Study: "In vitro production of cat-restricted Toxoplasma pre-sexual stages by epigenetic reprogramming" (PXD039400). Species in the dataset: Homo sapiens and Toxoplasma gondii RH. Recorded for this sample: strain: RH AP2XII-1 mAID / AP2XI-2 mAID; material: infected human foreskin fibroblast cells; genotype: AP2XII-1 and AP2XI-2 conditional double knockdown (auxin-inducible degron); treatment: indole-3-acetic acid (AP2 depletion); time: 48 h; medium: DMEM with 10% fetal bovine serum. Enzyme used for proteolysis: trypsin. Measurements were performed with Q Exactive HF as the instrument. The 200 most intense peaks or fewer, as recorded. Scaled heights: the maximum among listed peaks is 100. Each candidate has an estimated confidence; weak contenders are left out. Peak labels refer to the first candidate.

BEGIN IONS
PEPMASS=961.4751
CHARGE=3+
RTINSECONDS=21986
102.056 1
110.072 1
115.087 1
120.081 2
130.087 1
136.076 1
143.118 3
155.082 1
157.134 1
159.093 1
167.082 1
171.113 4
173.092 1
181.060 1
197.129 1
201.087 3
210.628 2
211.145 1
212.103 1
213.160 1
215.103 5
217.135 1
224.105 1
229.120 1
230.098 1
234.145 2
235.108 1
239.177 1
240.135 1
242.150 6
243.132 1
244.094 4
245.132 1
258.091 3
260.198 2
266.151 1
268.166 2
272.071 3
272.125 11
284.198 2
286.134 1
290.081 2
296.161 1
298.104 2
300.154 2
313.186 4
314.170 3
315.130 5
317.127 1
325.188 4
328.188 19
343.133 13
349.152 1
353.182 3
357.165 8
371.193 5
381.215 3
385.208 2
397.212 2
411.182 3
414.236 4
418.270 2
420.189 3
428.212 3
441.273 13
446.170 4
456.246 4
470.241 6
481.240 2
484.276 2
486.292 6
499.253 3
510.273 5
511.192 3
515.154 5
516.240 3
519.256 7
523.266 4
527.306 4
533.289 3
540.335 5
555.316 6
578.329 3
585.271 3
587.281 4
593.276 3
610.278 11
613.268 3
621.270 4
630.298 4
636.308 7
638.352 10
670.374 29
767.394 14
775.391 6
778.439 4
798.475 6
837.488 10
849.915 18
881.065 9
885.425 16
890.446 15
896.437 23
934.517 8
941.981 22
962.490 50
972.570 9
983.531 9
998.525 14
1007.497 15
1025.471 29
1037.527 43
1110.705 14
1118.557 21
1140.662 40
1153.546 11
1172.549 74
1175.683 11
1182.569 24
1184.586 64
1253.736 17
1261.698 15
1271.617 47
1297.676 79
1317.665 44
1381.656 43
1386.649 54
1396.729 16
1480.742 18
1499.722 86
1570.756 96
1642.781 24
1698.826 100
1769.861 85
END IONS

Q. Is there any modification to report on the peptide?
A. The answer is no.

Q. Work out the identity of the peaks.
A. imm. E at 102.056, imm. F at 120.081, y1-NH3 at 130.087, a2 at 143.118, b2 at 171.113, AE-CO internal at 173.092, AE internal at 201.087, DV internal at 215.103, LM-CO internal at 217.135, LD internal at 229.120, y2 at 234.145, FS internal at 235.108, b3 at 242.150, NE internal at 244.094, LM internal at 245.132, AEA internal at 272.125, EAL-H2O internal at 296.161, VAE internal at 300.154, LAGA internal at 313.186, EAL internal at 314.170, ANE internal at 315.130, MAN internal at 317.127, LDV internal at 328.188, b4-H2O at 353.182, b4 at 371.193, y3 at 381.215, AEAL internal at 385.208, ANEL internal at 428.212, MANE internal at 446.170, b6 at 555.316, y10++ at 636.308, y5 at 638.352, y6 at 767.394, y15++ at 849.915, y7 at 896.437, y17++ at 941.981, y8 at 1025.471, y9 at 1172.549, y10 at 1271.617, y11 at 1386.649, y12 at 1499.722, y13 at 1570.756, y15 at 1698.826, y16 at 1769.861

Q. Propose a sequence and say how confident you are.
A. AVAEALMANELAGAALDVFEEEKEFSK
Certainty: 98%
Other contenders: none

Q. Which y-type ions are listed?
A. y2, y3, y5, y6, y7, y8, y9, y10, y11, y12, y13, y15, y16 and y17.

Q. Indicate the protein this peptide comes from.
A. D-3-phosphoglycerate dehydrogenase (BN1205_091750, B9PNE7, Toxoplasma gondii), residues 252 to 278.

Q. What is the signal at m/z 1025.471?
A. mz=1025.471; ion=y8; description=the last 8 residues (EEEKEFSK), charge 1+

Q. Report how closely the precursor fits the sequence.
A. Calculation gives m/z 961.4758, hence an error of -0.7 ppm.